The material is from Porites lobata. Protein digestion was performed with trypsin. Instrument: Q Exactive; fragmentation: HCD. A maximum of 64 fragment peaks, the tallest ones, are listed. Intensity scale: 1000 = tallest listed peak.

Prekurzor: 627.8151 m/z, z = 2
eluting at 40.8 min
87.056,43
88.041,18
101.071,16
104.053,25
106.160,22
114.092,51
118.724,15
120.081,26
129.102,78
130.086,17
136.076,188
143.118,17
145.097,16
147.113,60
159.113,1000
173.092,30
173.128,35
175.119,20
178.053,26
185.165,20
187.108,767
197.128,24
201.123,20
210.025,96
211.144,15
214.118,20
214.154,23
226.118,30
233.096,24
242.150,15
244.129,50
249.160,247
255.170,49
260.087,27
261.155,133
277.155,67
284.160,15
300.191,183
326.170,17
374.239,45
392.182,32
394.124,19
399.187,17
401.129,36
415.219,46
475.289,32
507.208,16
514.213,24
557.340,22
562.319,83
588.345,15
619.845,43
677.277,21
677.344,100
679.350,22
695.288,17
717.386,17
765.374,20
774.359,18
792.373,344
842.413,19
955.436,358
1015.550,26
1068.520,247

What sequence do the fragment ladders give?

In neutral form, the 2+ precursor at m/z 627.8151 has a mass of 1253.616 Da.

From the C-terminus, the y series, with water plus one proton (19.018) as its origin:
y1 147.113: +128.095 = K
y2 261.155: +114.042 = N
y3 374.239: +113.084 = L/I
y4 475.289: +101.050 = T
y5 562.319: +87.030 = S
y6 677.344: +115.025 = D
y7 792.373: +115.029 = D
y8 955.436: +163.063 = Y
y9 1068.520: +113.084 = L/I
Intact peptide (MH+) less the final y ion: 186.10 = possibly S + V

The b series is read from the N-terminus and starts from a proton (1.007):
b2 187.108: +186.101 = possibly S + V
b3 300.191: +113.083 = L/I

Reading, N- to C-terminus: (186.101 Da)LYDDSTLNK (unresolved stretches are given as masses). Each L may be isoleucine.

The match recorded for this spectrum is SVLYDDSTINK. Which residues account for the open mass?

186.101 Da is SV, whose residues add up to 186.100.
Calculated mass 1253.614 Da; observed 1253.616 Da.

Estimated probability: 99%
What each peak is: 87.06: Imm-N, 129.10: y1-H2O, 130.09: y1-NH3, 136.08: Imm-Y, 147.11: y1, 159.11: a2, 187.11: b2, 244.13: y2-NH3, 249.16: internal LY-CO, 261.16: y2, 277.16: internal LY, 300.19: b3, 374.24: y3, 392.18: internal LYD, 394.12: internal YDD, 475.29: y4, 507.21: internal LYDD, 562.32: y5, 677.34: y6, 774.36: y7-H2O, 792.37: y7, 955.44: y8, 1068.52: y9